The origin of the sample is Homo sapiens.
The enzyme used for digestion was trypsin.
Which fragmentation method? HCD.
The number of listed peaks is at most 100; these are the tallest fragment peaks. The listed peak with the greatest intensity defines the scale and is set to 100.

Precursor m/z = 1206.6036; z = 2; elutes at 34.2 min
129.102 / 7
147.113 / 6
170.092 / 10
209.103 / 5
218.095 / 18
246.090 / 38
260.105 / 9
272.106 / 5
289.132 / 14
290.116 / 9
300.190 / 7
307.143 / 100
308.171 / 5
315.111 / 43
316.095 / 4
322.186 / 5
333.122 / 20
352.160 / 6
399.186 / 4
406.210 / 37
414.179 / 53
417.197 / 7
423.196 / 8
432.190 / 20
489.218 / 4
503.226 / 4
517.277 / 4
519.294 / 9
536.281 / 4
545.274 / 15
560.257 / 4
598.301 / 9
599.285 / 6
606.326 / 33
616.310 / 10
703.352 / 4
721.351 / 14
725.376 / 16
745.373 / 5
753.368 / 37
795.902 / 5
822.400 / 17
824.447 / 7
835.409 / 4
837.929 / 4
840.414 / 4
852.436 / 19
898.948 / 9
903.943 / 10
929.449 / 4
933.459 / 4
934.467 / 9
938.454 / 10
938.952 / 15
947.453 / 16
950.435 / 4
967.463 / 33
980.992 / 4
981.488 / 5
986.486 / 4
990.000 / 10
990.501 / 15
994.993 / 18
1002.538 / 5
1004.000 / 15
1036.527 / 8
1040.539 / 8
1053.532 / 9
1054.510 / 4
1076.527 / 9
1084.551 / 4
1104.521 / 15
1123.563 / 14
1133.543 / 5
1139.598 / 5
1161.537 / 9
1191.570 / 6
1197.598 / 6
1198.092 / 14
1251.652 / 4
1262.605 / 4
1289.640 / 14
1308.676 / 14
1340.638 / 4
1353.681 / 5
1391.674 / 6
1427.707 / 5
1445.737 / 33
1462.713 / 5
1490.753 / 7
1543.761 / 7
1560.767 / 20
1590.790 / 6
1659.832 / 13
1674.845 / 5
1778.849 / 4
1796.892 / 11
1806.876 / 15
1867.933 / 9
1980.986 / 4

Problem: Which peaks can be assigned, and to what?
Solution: 129.10 y1-H2O+; 147.11 y1+; 209.10 internal AH; 218.10 a2+; 246.09 b2+; 260.11 internal VC(+57.02); 289.13 y2-H2O+; 290.12 y2-NH3+; 300.19 internal SVI; 307.14 y2+; 308.17 internal AHV; 315.11 b3-H2O+; 316.10 b3-NH3+; 322.19 internal IAH; 333.12 b3+; 352.16 internal HVD; 406.21 y3+; 414.18 b4-H2O+; 417.20 internal LTDS; 423.20 internal AHVD; 432.19 b4+; 489.22 internal HVDH; 517.28 a5+; 519.29 y4+; 545.27 b5+; 598.30 b6-H2O+; 599.29 b6-NH3+; 606.33 y5+; 616.31 b6+; 721.35 y6+; 725.38 a7+; 753.37 b7+; 795.90 b15++; 822.40 y7+; 824.45 a8+; 835.41 b8-NH3+; 852.44 b8+; 898.95 y16++; 903.94 b17++; 934.47 y17++; 938.45 b18-H2O++; 938.95 b18-NH3++; 947.45 b18++; 950.44 b9-NH3+; 967.46 b9+; 994.99 b19-H2O++; 1004.00 b19++; 1036.53 y9+; 1040.54 y19++; 1053.53 b20++; 1076.53 a10+; 1104.52 b10+; 1123.56 y10+; 1133.54 b21++; 1161.54 b11+; 1197.60 parent-H2O++; 1198.09 parent-NH3++; 1251.65 y11+; 1289.64 b12+; 1308.68 y12+; 1445.74 y13+; 1560.77 y14+; 1590.79 b15+; 1659.83 y15+; 1796.89 y16+; 1806.88 b17+; 1867.93 y17+

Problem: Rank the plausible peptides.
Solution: NMSVIAHVDHGKSTLTDSLVC(+57.02)K
P(correct): 0.99
Other contenders: n/a